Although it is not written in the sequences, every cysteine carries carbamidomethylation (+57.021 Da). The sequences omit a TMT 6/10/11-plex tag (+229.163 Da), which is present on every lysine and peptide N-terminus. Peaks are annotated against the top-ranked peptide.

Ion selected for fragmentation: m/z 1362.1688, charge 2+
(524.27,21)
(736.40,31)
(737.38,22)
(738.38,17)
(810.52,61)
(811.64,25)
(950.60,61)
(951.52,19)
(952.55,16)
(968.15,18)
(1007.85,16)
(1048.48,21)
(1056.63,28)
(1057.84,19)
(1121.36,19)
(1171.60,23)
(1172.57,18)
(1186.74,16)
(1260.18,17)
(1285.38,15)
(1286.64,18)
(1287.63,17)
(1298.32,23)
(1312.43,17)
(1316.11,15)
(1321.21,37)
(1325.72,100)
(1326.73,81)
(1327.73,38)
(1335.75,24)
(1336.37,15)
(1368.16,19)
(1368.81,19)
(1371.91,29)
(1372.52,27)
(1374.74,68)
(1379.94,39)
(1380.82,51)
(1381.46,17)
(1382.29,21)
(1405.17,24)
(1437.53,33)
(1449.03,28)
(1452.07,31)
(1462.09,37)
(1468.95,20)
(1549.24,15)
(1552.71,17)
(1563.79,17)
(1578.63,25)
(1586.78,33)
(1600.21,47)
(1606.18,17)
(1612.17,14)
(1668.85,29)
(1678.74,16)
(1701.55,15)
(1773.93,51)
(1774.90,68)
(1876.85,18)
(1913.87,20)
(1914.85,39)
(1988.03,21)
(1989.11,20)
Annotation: y5 = 810.52 | y7 +MD = 1056.63 | y8 +D = 1171.60 | y9 +D = 1286.64 | y13 = 1773.93 | y15 +LT = 1988.03 | b2 +YM = 524.27 | b4 +PD = 736.40 | b6 +LT = 950.60 | b11 = 1552.71 | b14 +DMD = 1913.87 | y5 iso1 = 811.64 | b6 iso1 = 951.52 | y8 iso1 = 1172.57 | y9 iso1 = 1287.63 | y13 iso1 = 1774.90 | y15 iso1 = 1989.11
Top hit: YMPDLTPQYVDDMDGLYTK (0.90)
Modifications: only the fixed ones
Formula: C117[13C]8H189N23[15N]2O38S2
Precursor mass error: -1.7 ppm
Cleavages seen: 7 of 18
Precursor neutral mass: 2722.323 Da
Residues whose order the peaks leave open: Y1-M2, P3-D4, L5-T6, P7-V10, M13-D14, G15-K19

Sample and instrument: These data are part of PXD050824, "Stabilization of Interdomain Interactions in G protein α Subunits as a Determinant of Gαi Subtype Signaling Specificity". Material from Homo sapiens was analysed. Digestion: trypsin. For these measurements the instrument was Orbitrap Fusion and fragmentation was done by CID. Fragments were measured at unit resolution, so match them within 0.5 m/z.